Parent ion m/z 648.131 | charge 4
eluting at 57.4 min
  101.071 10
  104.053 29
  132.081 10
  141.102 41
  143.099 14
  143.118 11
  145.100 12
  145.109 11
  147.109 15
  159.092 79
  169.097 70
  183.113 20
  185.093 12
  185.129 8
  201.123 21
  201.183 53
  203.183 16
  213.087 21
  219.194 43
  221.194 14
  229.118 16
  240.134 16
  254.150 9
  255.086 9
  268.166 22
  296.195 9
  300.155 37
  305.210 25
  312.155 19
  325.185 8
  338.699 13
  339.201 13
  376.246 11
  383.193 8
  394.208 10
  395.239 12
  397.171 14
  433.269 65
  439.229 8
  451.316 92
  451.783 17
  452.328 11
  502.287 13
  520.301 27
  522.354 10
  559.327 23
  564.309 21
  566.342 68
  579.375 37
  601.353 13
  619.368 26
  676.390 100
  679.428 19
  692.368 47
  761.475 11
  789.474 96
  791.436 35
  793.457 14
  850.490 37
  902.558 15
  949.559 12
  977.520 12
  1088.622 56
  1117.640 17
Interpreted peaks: 451.32 -> y1+ +K[iTRAQ8plex], 566.34 -> y2+ +D, 679.43 -> y3+ +L, 850.49 -> y5+ +GN, 949.56 -> y6+ +V, 1117.64 -> y8+ +PA, 559.33 -> y8++, 433.27 -> b1+ +[iTRAQ8plex]-Q, 520.30 -> b2+ +S, 619.37 -> b3+ +V, 676.39 -> b4+ +G, 789.47 -> b5+ +I, 902.56 -> b6+ +L, 1088.62 -> b8+ +AD, 502.29 -> b2-H2O+, 601.35 -> b3-H2O+, 761.48 -> a5+, 141.10 -> int(AP-CO), 169.10 -> int(AP), 183.11 -> int(VT-H2O), 185.13 -> int(LA), 201.12 -> int(VT), 229.12 -> int(DL), 240.13 -> int(APA), 268.17 -> int(PAV), 300.16 -> int(LAD), 325.19 -> int(PAVG), 339.20 -> int(APAV), 439.23 -> int(PAVGN), 101.07 -> imm(Q), 305.21 -> tag ion
ID: [iTRAQ8plex]-QSVGILADLVTAPAVGNLDK[iTRAQ8plex] (confidence 99%)
Formula: C101[13C]14H197N29[15N]2O35
Source protein: Mitochondrial-processing peptidase subunit beta (PCOR1329_LOCUS14155, A0ABN9T019)
Location: 128-147
Precursor neutral mass: 2588.495 Da
Termini: one end was not made by the enzyme

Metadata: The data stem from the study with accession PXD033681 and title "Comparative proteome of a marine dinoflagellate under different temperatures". Species: Prorocentrum donghaiense. Protease used: trypsin. The fragmentation method was HCD, and the measurements were made on Q Exactive.